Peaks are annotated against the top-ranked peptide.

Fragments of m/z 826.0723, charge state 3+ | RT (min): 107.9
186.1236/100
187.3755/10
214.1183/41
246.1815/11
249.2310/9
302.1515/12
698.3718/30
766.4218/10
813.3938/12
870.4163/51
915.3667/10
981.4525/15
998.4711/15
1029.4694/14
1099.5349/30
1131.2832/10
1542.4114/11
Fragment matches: 186.1236: a2; 870.4163: y8; 214.1183: b2; 1099.5349: y10; 698.3718: y6; 998.4711: y9; 981.4525: y9-NH3; 302.1515: int. GPF; 813.3938: y7; 246.1815: y2
Match: NVTGTGPFTLNQFTQGN[+0.9840]STTYVK
How sure: very likely, 90%
Modified residues: deamidation on N17
Precursor error: +1.3 ppm
Matched intensity: 81%
Backbone bonds with an ion: 7 of 22
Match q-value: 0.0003
Source protein: ABC-type dipeptide/oligopeptide/nickel transport system, substrate binding protein (dppA, Q1LEI6)
Protein positions: 222-244
Species: Cupriavidus metallidurans

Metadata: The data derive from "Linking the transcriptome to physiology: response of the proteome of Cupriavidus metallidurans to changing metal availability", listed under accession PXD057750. Sample origin: Cupriavidus metallidurans CH34. Cupriavidus metallidurans CH34 and its plasmid-free derivative AE104 were challenged with a toxic metal mix or starved of metals with EDTA and compared with untreated controls. Label-free bottom-up proteomics measured the proteome changes after 3 hours (1.5 cell duplications), in soluble and membrane fractions. Sample details: medium: Tris-buffered mineral salt medium with sodium gluconate. The digestion used trypsin. Fragment spectra were generated by HCD and measured on Orbitrap Exploris 480.